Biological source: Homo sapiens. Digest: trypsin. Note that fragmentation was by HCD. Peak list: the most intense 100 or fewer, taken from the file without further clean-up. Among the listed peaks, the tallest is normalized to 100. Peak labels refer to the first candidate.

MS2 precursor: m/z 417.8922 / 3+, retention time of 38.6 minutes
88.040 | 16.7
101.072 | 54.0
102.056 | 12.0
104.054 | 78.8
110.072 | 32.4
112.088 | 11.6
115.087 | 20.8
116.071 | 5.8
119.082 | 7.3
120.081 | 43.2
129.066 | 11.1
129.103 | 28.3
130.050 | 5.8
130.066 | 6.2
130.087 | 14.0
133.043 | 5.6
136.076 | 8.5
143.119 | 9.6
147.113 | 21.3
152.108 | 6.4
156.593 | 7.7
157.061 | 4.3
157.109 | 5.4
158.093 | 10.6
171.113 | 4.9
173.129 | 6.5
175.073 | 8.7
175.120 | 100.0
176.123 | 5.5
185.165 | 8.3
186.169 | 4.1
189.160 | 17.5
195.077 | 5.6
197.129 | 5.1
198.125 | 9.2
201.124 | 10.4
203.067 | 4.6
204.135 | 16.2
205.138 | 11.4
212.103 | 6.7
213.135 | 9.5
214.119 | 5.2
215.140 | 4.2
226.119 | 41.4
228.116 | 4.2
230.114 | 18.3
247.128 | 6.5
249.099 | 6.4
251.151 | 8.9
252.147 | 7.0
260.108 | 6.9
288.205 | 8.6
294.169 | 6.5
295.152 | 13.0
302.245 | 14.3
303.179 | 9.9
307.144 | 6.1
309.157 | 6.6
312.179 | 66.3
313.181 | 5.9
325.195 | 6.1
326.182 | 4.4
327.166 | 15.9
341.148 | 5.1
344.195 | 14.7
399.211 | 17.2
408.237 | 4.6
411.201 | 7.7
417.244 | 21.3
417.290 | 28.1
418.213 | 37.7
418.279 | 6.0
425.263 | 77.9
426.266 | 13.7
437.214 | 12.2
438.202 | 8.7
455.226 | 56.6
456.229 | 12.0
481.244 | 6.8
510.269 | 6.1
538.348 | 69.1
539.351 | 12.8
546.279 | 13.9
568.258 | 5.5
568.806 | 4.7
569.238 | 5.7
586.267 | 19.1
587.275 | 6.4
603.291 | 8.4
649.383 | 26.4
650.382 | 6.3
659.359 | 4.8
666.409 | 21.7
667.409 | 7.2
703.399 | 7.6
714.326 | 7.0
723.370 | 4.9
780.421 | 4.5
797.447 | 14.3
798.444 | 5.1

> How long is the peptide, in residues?
Residue count: 10.

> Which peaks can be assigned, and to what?
101.07  immonium Q
104.05  immonium M
110.07  immonium H
112.09  immonium R-NH3
156.59  y_2++
157.11  y_1-H2O
158.09  y_1-NH3
175.12  y_1
176.12  y_1 isotope
198.13  a_2
212.10  QT-H2O internal
213.14  y_3++
226.12  b_2
230.11  QT internal
251.15  IH internal
260.11  QM internal
294.17  y_2-H2O
295.15  y_2-NH3
309.16  b_3-H2O
312.18  y_2
313.18  y_2 isotope
325.20  y_5-NH3++
327.17  b_3
408.24  y_3-NH3
425.26  y_3
426.27  y_3 isotope
437.21  b_4-H2O
438.20  b_4-NH3
455.23  b_4
456.23  b_4 isotope
538.35  y_4
539.35  y_4 isotope
568.26  b_5-H2O
568.81  y_9-H2O++
569.24  b_5-NH3
586.27  b_5
587.28  b_5 isotope
649.38  y_5-NH3
650.38  y_5-NH3 isotope
666.41  y_5
667.41  y_5 isotope
714.33  b_6
780.42  y_6-NH3
797.45  y_6
798.44  y_6 isotope

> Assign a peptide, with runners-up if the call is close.
PQTQMQLIHR, probability 90%

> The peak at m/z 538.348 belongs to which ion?
m/z 538.348 represents y_4, namely the last 4 residues (LIHR), charge 1+.

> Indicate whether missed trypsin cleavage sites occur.
Zero missed sites.

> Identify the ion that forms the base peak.
The peak at m/z 175.120 is the ion y_1, which here means the last residue (R), charge 1+.

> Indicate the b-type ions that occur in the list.
b2, b3, b4, b5 and b6.